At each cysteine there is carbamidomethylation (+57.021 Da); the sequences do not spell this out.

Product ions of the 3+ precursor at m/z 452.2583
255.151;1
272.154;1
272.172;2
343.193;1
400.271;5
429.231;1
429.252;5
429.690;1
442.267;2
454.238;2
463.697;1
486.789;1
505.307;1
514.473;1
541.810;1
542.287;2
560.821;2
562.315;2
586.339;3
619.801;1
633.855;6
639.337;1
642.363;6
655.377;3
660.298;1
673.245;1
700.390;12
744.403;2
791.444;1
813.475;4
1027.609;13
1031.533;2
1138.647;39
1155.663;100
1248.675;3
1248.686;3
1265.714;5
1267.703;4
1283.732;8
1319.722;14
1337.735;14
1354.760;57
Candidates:
1. AQQK(hib)LNWKPR - 90%
Elemental formula: C61H99N19O16
Monoisotopic mass: 1353.7517 Da
Error: +1.0 ppm
Matched intensity: 78%
Bonds covered: 8 of 9
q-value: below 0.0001
Protein: GDP-mannose 4,6 dehydratase (Gmds, Q8K0C9)
Residues: 339-348
Species: Mus musculus
Precursor neutral mass: 1353.753 Da
Annotated peaks:
m/z 1155.663: y8
m/z 1354.760: prec
m/z 1138.647: y8-NH3
m/z 1027.609: y7
m/z 700.390: y5
m/z 1283.732: y9
m/z 633.855: y9-NH3^2
m/z 642.363: y9^2
m/z 400.271: y3
m/z 813.475: y6
m/z 655.377: b5
m/z 586.339: y4
m/z 272.172: y2
m/z 542.287: b4
m/z 442.267: internal-K(hib)LN

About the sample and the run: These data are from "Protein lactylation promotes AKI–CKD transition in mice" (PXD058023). This one is from Mus musculus. Sample details: material: kidney. Digestion: trypsin. The measurements were made on timsTOF Pro. Where isotope peaks gave a fragment's charge, it was converted to its singly charged m/z.